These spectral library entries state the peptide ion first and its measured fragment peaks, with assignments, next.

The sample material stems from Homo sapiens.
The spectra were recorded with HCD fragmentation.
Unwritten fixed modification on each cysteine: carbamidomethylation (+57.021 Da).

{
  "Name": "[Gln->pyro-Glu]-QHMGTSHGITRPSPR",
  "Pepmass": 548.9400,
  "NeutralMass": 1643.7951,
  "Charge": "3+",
  "ions": [[633.344, 100, "y12^2"], [249.100, 97, "b2"], [698.865, 83, "y13^2"], [221.105, 32, "a2"], [554.307, 28, "y10^2"], [542.940, 22, "p-H2O^3"], [604.829, 20, "y11^2"], [380.142, 13, "b3"], [690.359, 12], [110.072, 12, "imm. H"], [610.324, 12], [442.263, 11, "y8^2"], [510.792, 11, "y9^2"], [624.834, 11, "y12-NH3^2"], [454.977, 9], [624.339, 8, "y12-H2O^2"], [437.163, 5, "b4"], [456.259, 5, "y4"], [405.843, 5], [633.445, 4], [511.934, 4, "y14^3"], [442.772, 4], [129.103, 4], [394.165, 4], [520.201, 4, "b5-H2O"], [231.099, 4], [175.121, 3, "y1"], [689.864, 3, "y13-H2O^2"], [313.027, 3], [201.126, 3], [136.076, 3], [609.824, 3], [538.213, 3, "b5"], [352.146, 3, "a3"], [864.226, 3], [683.867, 3], [380.192, 3], [451.186, 3], [502.281, 3, "y9-NH3^2"], [1101.806, 2], [232.063, 2], [611.961, 2], [229.120, 2], [528.609, 2], [421.471, 2], [176.084, 2], [166.062, 2], [433.179, 2], [256.491, 2], [272.175, 2, "y2"], [112.052, 2], [159.076, 2, "internal GT"], [194.483, 1], [154.073, 1]]
}
Confidence in the match: very likely, 90%

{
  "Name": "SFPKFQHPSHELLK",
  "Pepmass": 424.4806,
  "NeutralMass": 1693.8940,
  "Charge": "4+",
  "ions": [[487.606, 100, "y12^3"], [207.113, 77, "a2"], [120.081, 27, "imm. F"], [459.247, 25], [631.384, 24], [412.238, 16, "y7^2"], [129.103, 16, "y1-H2O"], [416.224, 14], [618.833, 11, "y10^2 isotope"], [191.085, 11], [235.107, 10, "b2"], [147.113, 9, "y1"], [618.337, 9, "y10^2"], [365.957, 9, "y12^4"], [366.207, 8, "y12^4 isotope"], [682.375, 8, "y11^2"], [159.066, 8], [136.076, 8], [617.280, 8], [143.082, 7], [506.248, 7], [532.786, 7], [342.213, 6], [541.293, 6, "internal KFQH"], [483.280, 6], [683.409, 6], [638.340, 6, "internal PKFQH"], [219.081, 5], [319.676, 5], [481.935, 5], [398.228, 5], [634.302, 4], [601.312, 4], [481.606, 4], [518.783, 4], [130.087, 4, "y1-NH3"], [450.730, 4], [823.472, 4, "y7"], [658.354, 4], [544.772, 4], [226.155, 4, "internal PK"], [225.108, 4], [248.161, 4], [476.251, 2, "b8-H2O^2"], [657.849, 2], [162.091, 2], [110.072, 2, "imm. H"], [241.068, 2], [530.328, 2], [401.733, 2], [727.408, 2], [470.333, 2], [455.258, 2, "y11^3"], [536.965, 2], [1646.347, 2], [630.309, 2], [502.326, 2, "y4"], [1450.024, 2], [599.282, 2], [417.244, 2], [536.280, 2, "y9-NH3^2"], [1059.218, 2], [120.074, 2], [260.198, 2, "y2"], [402.314, 2], [305.677, 1], [413.192, 1, "internal FQH"], [448.263, 1], [795.443, 1, "y13-H2O^2"], [545.265, 1], [597.800, 1], [393.220, 1], [143.118, 1], [1544.462, 1], [1116.038, 1], [667.366, 1], [373.281, 1, "y3"], [403.230, 1, "y7-H2O^2"], [402.977, 1], [209.372, 1], [553.874, 1], [316.195, 1], [377.202, 1], [320.129, 1], [441.725, 1], [288.205, 1], [523.779, 1], [171.113, 1], [165.103, 1], [528.229, 1], [339.212, 1], [144.081, 1]]
}
Confidence in the match: near certain, 99%

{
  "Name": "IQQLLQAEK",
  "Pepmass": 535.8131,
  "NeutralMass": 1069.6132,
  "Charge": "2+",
  "ions": [[829.478, 100, "y7"], [242.150, 77, "b2"], [812.452, 49, "y7-NH3"], [299.062, 46], [225.123, 35, "b2-NH3"], [701.419, 34, "y6"], [588.335, 31, "y5"], [131.118, 26], [595.283, 24], [281.051, 22], [475.251, 21, "y4"], [347.192, 17, "y3"], [708.366, 17], [370.208, 16, "b3"], [415.036, 15], [811.467, 14, "y7-H2O"], [353.182, 14, "b3-NH3"], [940.509, 13, "y8-NH3"], [129.102, 10, "y1-H2O"], [466.249, 9], [208.097, 9], [503.108, 9], [483.292, 8, "b4"], [147.113, 8, "y1"], [458.225, 7, "y4-NH3"], [957.534, 6, "y8"], [240.097, 6], [258.145, 5, "y2-H2O"], [908.440, 5], [837.409, 5], [276.156, 5, "y2"], [214.155, 5, "a2"], [899.443, 5], [359.030, 5], [457.243, 4, "y4-H2O"], [349.154, 4], [470.268, 4, "y8-H2O^2"], [355.234, 4, "internal QLL"], [329.146, 4, "internal QAE"], [130.086, 4, "y1-NH3"], [221.084, 4], [257.124, 4, "internal QQ"], [683.369, 4], [149.045, 3], [175.119, 3], [201.087, 3, "internal AE"], [770.408, 3], [665.361, 3], [577.276, 3], [699.367, 3], [197.129, 3], [338.180, 3], [215.139, 3], [518.297, 3], [596.377, 2, "b5"], [571.307, 2, "y5-NH3"], [129.066, 2], [200.103, 1, "internal QA"], [438.272, 1], [325.187, 1], [909.460, 1], [347.153, 1], [166.086, 1], [924.501, 1], [465.284, 1, "b4-H2O"], [553.301, 1], [341.019, 1], [259.092, 1], [239.094, 1], [167.055, 1], [344.977, 1], [449.216, 1], [312.120, 1], [136.075, 1], [313.187, 1, "internal LQA"], [442.233, 1, "internal LQAE"], [684.395, 1, "y6-NH3"], [923.474, 1], [285.120, 1], [882.435, 1]]
}
Confidence in the match: near certain, 99%

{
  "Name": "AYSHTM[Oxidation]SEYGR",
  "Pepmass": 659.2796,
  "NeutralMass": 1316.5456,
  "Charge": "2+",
  "ions": [[627.282, 100], [542.232, 67, "y9^2"], [315.041, 59], [859.359, 56, "y7"], [795.364, 50, "y7-CH4SO"], [650.275, 44, "p-H2O^2"], [498.712, 43, "y8^2"], [207.113, 34, "a2"], [533.225, 34, "y9-H2O^2"], [618.276, 33], [496.995, 28], [225.099, 28], [510.233, 27], [611.275, 27, "y5"], [501.223, 26], [136.076, 26, "imm. Y"], [694.313, 25, "y6-CH4SO"], [618.769, 22], [235.107, 22, "b2"], [110.071, 21, "imm. H"], [796.356, 21], [395.200, 20, "y3"], [758.306, 20, "y6"], [471.984, 20], [932.414, 19, "y8-CH4SO"], [510.728, 18], [538.999, 18], [466.709, 18, "y8-CH4SO^2"], [489.700, 17, "y8-H2O^2"], [175.118, 17, "y1"], [695.304, 16], [459.194, 16, "b4"], [1083.437, 16, "y9"], [623.753, 16, "y10^2"], [284.007, 15], [1019.436, 15], [560.243, 15, "b5"], [129.102, 15], [490.211, 13], [527.279, 13], [199.180, 8], [213.159, 8], [185.164, 8], [431.200, 8, "a4"], [1105.499, 7], [543.227, 7], [642.277, 7], [197.103, 7], [458.209, 6], [637.284, 6], [342.199, 6], [232.140, 6, "y2"], [510.996, 6], [628.267, 6], [457.704, 6], [326.144, 6, "internal SHT"], [1020.462, 6], [430.276, 5], [992.416, 5], [499.280, 5], [996.411, 5, "y8"], [524.241, 5, "y4"], [441.184, 5, "b4-H2O"], [234.143, 5], [641.271, 5], [877.387, 5], [636.779, 5], [278.113, 5], [632.302, 5], [482.261, 5], [120.081, 5], [626.256, 5], [147.113, 5], [524.707, 5], [630.369, 5], [229.117, 5], [207.085, 5], [752.302, 5], [592.265, 4], [591.769, 4], [288.540, 4], [520.988, 4], [267.106, 4], [542.162, 4], [179.092, 4], [322.140, 4, "b3"], [250.117, 3], [256.001, 3], [171.113, 3], [371.086, 3], [136.084, 3], [355.666, 3], [201.123, 3], [228.133, 3], [158.092, 3, "y1-NH3"], [300.901, 3], [270.529, 3], [226.118, 3], [239.112, 3], [255.018, 3]]
}
Confidence in the match: near certain, 99%